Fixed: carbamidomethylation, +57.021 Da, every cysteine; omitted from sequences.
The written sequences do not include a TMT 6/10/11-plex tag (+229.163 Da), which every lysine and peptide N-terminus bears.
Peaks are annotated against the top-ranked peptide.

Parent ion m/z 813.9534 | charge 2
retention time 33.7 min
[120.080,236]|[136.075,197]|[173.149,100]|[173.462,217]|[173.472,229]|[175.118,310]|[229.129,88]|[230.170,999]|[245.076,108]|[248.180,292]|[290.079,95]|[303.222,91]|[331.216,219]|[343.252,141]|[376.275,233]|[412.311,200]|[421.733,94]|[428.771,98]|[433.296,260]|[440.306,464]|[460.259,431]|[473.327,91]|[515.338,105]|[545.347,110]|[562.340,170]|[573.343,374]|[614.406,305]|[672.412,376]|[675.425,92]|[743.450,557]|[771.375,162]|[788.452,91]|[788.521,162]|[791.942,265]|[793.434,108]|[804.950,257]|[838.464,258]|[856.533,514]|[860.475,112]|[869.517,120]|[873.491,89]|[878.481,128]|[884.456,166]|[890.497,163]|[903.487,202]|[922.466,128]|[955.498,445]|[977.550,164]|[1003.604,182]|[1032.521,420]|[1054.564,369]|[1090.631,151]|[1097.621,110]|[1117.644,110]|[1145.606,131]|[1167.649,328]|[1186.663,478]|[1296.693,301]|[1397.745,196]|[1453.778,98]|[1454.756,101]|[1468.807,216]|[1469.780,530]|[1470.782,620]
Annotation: 175.118: y1 +R; 771.375: y6; 884.456: y7 +L; 955.498: y8 +A; 1054.564: y9 +V; 1167.649: y10 +L; 1296.693: y11 +E; 331.216: b1 +T; 460.259: b2 +E; 573.343: b3 +L; 672.412: b4 +V; 743.450: b5 +A; 856.533: b6 +L; 1003.604: b7 +F; 1117.644: b8 +N; 229.129: y2-NH3; 303.222: a1; 545.347: a3; 804.950: prec-H2O²⁺; 120.080: immonium F; 136.075: immonium Y; 230.170: cleaved tag
Best candidate: TELVALFNTYAR (very strong)
Elemental formula: C72[13C]4H120N17[15N]O21 | Precursor mass error: -3.5 ppm | Share of listed intensity explained: 45% | Bonds covered: 9 of 11 | Protein match: Endoplasmic oxidoreductin-1 (CTHT_0058530, G0SCV7) | Residues: 461-472 | Precursor neutral mass: 1625.892 Da

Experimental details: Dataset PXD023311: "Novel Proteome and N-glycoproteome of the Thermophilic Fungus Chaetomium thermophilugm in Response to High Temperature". Derived from Thermochaetoides thermophila. Conditions of this sample: strain: CGMCC 3.17990; material: mycelium; medium: CCM medium; time: 3 days growth; temperature: 30, 50 and 55 °C mixed in one TMT set; fraction: 10. Cleaved with trypsin. The instrument in this experiment was Q Exactive Plus; ions were fragmented by HCD.